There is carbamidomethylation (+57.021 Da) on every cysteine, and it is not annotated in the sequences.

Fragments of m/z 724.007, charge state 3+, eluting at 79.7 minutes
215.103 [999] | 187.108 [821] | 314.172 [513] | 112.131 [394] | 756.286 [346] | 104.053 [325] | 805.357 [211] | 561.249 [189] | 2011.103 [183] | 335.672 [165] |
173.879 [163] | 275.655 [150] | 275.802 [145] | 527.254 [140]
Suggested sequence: DVVLNSGSEMVVAIM[+15.9949]GDMMR
Chance of being right: 30%
Alternatives: DVVLNSGSEMVVAIMGDM[+15.9949]MR (15%); DVVLNSGSEMVVAIMGDMM[+15.9949]R (15%); none of these (40%)
Same sequence; the site is what is uncertain.
Neutral mass: 2168.999 Da
Fragment matches for the leading candidate: Imm-M = 104.053; a2 = 187.108; b2 = 215.103; b3 = 314.172; y6 = 756.286

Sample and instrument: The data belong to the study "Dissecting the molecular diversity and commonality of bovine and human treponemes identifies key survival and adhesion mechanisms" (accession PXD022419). The sample: organism: Treponema pedis; material: cell pellet. The enzyme used for digestion was trypsin. The instrument was Q Exactive.